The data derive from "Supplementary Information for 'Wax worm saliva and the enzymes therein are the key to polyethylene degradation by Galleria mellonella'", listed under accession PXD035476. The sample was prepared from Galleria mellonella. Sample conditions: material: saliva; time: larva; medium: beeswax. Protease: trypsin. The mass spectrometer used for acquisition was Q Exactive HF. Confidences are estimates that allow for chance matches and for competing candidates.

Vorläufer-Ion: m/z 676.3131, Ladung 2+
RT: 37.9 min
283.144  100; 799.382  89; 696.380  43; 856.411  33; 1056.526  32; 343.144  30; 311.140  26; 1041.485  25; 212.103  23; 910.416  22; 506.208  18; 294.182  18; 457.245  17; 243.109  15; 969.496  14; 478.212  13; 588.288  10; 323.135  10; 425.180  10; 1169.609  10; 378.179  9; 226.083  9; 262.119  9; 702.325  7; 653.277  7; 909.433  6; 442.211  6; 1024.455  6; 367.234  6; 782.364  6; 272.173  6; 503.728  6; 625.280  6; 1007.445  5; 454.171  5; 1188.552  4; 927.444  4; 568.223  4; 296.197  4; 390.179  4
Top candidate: YFNQPNMYFK
Assignment confidence: very high
PTMs: none
Calculated mass: 1350.6067 Da
Error: +3.7 ppm
Matched intensity: 66%
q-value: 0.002
Protein: Arylphorin (LOC113516268, Q24995)
Residues: 667-676
Species: Galleria mellonella
Precursor neutral mass: 1350.612 Da
Order not fixed by the main ion series: F9-K10
Fragment ions: y2 = 294.182, y3 = 457.245, y4 = 588.288, y5 = 702.325, y6 = 799.382, y7 = 927.444, y8 = 1041.485, y9 = 1188.552, b2 = 311.140, b3 = 425.180, y7-NH3 = 910.416, y8-NH3 = 1024.455, a2 = 283.144, int(PN) = 212.103, int(NQ) = 243.109, int(FN) = 262.119, int(PNM) = 343.144, int(FNQ) = 390.179, int(PNMY) = 506.208, int(PNMYF) = 653.277